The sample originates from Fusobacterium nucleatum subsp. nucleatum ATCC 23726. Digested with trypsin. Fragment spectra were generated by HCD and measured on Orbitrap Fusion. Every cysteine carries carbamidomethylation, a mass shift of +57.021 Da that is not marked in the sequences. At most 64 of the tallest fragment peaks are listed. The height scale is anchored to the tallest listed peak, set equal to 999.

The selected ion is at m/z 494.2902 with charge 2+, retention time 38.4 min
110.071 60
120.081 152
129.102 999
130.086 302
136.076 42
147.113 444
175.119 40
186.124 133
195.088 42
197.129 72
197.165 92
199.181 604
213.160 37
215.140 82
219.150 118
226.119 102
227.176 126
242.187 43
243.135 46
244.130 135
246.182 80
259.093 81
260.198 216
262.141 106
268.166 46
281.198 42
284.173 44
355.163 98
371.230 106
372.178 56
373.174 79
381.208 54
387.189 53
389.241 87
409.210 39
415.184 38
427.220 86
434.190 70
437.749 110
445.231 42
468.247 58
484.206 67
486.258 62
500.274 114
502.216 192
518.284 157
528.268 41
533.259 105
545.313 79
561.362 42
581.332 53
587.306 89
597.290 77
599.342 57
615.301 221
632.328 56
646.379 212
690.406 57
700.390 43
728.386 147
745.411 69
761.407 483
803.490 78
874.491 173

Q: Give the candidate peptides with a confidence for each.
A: LLDKEEIK
Certainty: 99%

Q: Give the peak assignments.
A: 129.10 -> y1-H2O; 130.09 -> y1-NH3; 147.11 -> y1; 199.18 -> a2; 215.14 -> internal EI-CO; 227.18 -> b2; 243.14 -> internal EI; 244.13 -> internal DK; 259.09 -> internal EE; 260.20 -> y2; 355.16 -> internal DKE-H2O; 371.23 -> y3-H2O; 372.18 -> internal EEI; 373.17 -> internal DKE; 381.21 -> y6^2; 387.19 -> internal KEE; 389.24 -> y3; 437.75 -> y7^2; 486.26 -> internal LDKE; 500.27 -> y4-H2O; 502.22 -> internal DKEE; 518.28 -> y4; 581.33 -> b5-H2O; 599.34 -> b5; 646.38 -> y5; 700.39 -> a6; 728.39 -> b6; 761.41 -> y6; 874.49 -> y7
Apparently also in the isolation window: KIIVVGDDK [z=2] - 242.19 -> b2; 262.14 -> y2; 434.19 -> y4; 533.26 -> y5; 632.33 -> y6; 745.41 -> y7